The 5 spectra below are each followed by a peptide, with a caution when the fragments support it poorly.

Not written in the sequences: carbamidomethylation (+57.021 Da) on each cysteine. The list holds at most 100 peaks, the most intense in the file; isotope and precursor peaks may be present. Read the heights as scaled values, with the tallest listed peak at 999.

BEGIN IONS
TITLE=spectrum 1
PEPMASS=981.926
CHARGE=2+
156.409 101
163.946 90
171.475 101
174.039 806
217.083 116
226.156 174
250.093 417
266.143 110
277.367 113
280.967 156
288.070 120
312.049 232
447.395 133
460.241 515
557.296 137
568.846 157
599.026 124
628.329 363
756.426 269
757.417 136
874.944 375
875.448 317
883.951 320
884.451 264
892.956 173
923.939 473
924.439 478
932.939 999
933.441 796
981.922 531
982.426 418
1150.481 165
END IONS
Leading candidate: no peptide assigned

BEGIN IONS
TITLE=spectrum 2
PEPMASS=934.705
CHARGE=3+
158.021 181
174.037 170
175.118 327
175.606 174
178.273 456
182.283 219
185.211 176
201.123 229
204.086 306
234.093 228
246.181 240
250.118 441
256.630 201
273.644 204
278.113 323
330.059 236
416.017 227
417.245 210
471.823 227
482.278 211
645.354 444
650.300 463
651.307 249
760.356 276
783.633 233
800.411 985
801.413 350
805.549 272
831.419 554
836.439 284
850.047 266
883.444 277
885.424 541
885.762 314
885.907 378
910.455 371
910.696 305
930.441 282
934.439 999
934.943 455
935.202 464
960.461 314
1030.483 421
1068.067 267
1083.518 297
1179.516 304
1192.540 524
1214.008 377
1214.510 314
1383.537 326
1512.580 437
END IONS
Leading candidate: none found

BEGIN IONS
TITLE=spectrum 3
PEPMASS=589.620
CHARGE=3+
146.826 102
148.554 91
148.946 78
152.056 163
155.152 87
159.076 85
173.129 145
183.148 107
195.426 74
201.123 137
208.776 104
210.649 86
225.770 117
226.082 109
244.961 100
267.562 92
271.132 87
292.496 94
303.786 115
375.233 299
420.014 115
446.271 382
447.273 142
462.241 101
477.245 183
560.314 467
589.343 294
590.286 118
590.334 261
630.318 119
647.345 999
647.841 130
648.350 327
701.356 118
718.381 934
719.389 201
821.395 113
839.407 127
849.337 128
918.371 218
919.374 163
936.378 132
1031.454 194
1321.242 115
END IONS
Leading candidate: not identified

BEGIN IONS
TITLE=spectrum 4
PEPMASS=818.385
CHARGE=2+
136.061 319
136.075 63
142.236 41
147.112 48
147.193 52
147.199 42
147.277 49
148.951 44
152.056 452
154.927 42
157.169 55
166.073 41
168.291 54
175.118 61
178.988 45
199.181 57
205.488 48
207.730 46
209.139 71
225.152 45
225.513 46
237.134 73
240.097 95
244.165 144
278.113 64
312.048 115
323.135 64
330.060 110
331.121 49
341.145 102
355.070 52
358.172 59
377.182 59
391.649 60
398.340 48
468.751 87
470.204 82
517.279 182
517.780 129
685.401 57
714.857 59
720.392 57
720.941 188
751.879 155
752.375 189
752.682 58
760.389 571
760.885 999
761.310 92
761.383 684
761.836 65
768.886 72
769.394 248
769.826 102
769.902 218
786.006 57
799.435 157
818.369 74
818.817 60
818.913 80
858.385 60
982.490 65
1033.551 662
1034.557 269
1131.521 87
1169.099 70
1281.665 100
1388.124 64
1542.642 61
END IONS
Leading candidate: QQTFPHNLTNLS(+79.97)R
Confidence: 60%
Not ruled out: QQTFPHNLT(+79.97)NLSR, probability 40%
Annotation (top candidate): y9-98 1033.551, y9-98 13C 1034.557, prec-98^2 769.394, prec-98^2 13C 769.902, y9-98^2 517.279, y7-98 799.435, y9-98^2 13C 517.780, b3-17 341.145, y11-98 1281.665, b2-17 240.097, y8-98^2 468.751, y9 1131.521, y1 175.118, b3 358.172, QTF internal 377.182, y6-98 685.401

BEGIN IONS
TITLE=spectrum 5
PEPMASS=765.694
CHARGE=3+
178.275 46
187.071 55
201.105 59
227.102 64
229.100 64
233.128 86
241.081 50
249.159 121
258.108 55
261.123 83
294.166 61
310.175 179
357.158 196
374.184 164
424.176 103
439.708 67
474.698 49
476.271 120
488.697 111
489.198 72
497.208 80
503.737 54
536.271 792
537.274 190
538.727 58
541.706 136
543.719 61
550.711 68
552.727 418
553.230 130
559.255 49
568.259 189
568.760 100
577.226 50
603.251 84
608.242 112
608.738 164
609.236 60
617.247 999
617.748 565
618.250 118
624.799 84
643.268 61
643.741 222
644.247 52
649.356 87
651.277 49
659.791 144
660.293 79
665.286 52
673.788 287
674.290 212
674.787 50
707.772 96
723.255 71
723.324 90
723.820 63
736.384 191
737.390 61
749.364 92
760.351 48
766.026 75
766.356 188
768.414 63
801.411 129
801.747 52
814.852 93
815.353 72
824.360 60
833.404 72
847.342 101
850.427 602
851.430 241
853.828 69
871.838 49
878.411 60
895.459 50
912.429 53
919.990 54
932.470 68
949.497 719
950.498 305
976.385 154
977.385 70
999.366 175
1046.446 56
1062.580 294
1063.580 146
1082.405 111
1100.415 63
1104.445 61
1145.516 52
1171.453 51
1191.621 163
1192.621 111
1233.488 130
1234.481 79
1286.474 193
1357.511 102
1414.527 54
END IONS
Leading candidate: HRS(+79.97)ISGEEQEIVNSLPEYK
Confidence: 70%
Not ruled out: HRSIS(+79.97)GEEQEIVNSLPEYK, probability 30%
Annotation (top candidate): b10^2 617.247, y4 536.271, y8 949.497, y7 850.427, b10^2 13C 617.748, b9^2 552.727, y8 13C 950.498, y9 1062.580, b11^2 673.788, y7 13C 851.430, b11^2 13C 674.290, y6 736.384, y4 13C 537.274, b10-98^2 568.259, y2 310.175, b10-17^2 608.738, y10 1191.621, b8 976.385, y9 13C 1063.580, b10 1233.488, b9^2 13C 553.230, b4-98 476.271, b10^2 13C2 618.250, b10-18^2 608.242, b8^2 488.697, y10 13C 1192.621, b7^2 424.176, b7 847.342, b10-98^2 13C 568.760, b14-18^2 814.852, b7-98 749.364, b12^2 723.324, y5 649.356, b11-98^2 624.799, b10 13C 1234.481, b8^2 13C 489.198, y7-17 833.404, b14-18^2 13C 815.353, b8 13C 977.385, y8-17 932.470, b8-98^2 439.708, PE internal 227.102, b12^2 13C 723.820, b2 294.166, b9 1104.445, b9-18^2 543.719, y6 13C 737.390, b5-18 643.268, b8-98 878.411, b10-17^2 13C 609.236, GE internal 187.071, EQ internal 258.108, b9-98^2 503.737, b11^2 13C2 674.787

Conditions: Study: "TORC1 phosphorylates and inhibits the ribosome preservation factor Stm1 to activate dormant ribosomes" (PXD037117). Species listed for the study: Saccharomyces cerevisiae and Homo sapiens. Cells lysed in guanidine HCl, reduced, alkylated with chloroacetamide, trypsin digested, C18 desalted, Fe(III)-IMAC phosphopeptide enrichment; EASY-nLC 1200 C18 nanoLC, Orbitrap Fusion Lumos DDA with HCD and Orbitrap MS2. The spectra were recorded on Orbitrap Fusion Lumos.